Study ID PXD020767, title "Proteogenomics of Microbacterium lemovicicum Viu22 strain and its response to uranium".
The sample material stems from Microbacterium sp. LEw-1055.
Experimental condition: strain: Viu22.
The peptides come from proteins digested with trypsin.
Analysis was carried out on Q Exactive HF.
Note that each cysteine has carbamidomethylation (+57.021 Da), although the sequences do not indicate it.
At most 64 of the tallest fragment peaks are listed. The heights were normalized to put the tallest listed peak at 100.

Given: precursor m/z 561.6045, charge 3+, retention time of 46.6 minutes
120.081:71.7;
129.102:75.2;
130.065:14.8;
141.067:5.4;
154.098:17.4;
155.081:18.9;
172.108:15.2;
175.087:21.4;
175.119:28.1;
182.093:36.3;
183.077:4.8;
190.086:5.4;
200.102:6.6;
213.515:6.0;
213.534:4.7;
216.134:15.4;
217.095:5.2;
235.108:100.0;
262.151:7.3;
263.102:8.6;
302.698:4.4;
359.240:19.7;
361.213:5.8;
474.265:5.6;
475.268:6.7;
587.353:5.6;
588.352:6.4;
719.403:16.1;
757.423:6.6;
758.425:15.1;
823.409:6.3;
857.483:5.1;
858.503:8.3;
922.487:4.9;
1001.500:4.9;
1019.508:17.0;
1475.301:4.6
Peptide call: DFADSKGQDGTSLVSR (90%)
Modifications: none | Theoretical neutral mass: 1681.7907 Da | Intensity explained: 46% | Bonds covered: 5 of 15 | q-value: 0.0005 | Order not shown by the fragments: D1-F2, A3-K6, G7-D9, G10-V14
Ion assignments:
120.081:71.7 "imm. F";
129.102:75.2 "?";
130.065:14.8 "?";
141.067:5.4 "?";
154.098:17.4 "?";
155.081:18.9 "?";
172.108:15.2 "y3-H2O++";
175.087:21.4 "?";
175.119:28.1 "y1";
182.093:36.3 "?";
183.077:4.8 "?";
190.086:5.4 "?";
200.102:6.6 "?";
213.515:6.0 "?";
213.534:4.7 "?";
216.134:15.4 "SK internal";
217.095:5.2 "?";
235.108:100.0 "a2";
262.151:7.3 "y2";
263.102:8.6 "b2";
302.698:4.4 "?";
359.240:19.7 "?";
361.213:5.8 "?";
474.265:5.6 "?";
475.268:6.7 "?";
587.353:5.6 "?";
588.352:6.4 "?";
719.403:16.1 "y7";
757.423:6.6 "?";
758.425:15.1 "?";
823.409:6.3 "?";
857.483:5.1 "?";
858.503:8.3 "?";
922.487:4.9 "?";
1001.500:4.9 "y10-H2O";
1019.508:17.0 "y10";
1475.301:4.6 "?"